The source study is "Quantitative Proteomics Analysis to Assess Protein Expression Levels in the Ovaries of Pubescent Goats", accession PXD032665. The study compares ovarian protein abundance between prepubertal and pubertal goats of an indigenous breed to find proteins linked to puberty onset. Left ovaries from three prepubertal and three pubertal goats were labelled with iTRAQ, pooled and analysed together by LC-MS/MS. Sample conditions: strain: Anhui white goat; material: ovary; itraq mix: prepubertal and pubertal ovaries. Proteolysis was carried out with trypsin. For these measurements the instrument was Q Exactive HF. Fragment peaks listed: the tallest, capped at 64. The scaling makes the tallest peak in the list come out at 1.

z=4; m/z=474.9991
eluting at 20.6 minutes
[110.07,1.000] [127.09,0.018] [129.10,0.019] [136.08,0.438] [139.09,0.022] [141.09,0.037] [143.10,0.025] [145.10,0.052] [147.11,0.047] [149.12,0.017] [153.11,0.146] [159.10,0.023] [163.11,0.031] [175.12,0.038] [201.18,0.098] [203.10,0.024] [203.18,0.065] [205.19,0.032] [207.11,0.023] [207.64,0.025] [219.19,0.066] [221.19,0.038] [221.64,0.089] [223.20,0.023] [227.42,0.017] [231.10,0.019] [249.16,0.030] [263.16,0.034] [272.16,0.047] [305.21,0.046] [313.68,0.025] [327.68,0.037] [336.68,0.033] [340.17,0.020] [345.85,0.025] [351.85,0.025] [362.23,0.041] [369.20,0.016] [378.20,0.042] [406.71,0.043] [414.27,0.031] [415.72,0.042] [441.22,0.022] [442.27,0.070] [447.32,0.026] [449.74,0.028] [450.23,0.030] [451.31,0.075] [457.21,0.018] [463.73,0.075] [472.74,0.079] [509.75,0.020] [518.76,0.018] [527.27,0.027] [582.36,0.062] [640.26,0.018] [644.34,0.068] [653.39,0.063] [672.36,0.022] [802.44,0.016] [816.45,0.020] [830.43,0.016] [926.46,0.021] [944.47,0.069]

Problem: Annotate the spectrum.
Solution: [(451.31, "y1"), (582.36, "y2"), (653.39, "y3"), (816.45, "y4"), (442.27, "b1"), (221.64, "b1++"), (272.16, "b2++"), (672.36, "b3"), (336.68, "b3++"), (830.43, "b5"), (415.72, "b5++"), (944.47, "b6"), (472.74, "b6++"), (263.16, "b2-H2O++"), (327.68, "b3-H2O++"), (378.20, "b4-H2O++"), (406.71, "b5-H2O++"), (926.46, "b6-H2O"), (463.73, "b6-H2O++"), (414.27, "a1"), (203.10, "int(TE-CO)"), (231.10, "int(TE)"), (110.07, "immonium H"), (136.08, "immonium Y"), (305.21, "whole tag")]

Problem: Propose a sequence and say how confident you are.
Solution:
* [iTRAQ8plex]-HTETGNHYAMK[iTRAQ8plex] (99%)

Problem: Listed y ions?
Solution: y1, y2, y3 and y4.

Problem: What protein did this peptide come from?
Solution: cAMP-dependent protein kinase catalytic subunit alpha (A0A8C2RTF0), residues 55 to 65; the same sequence is also encoded elsewhere (other genes: 3).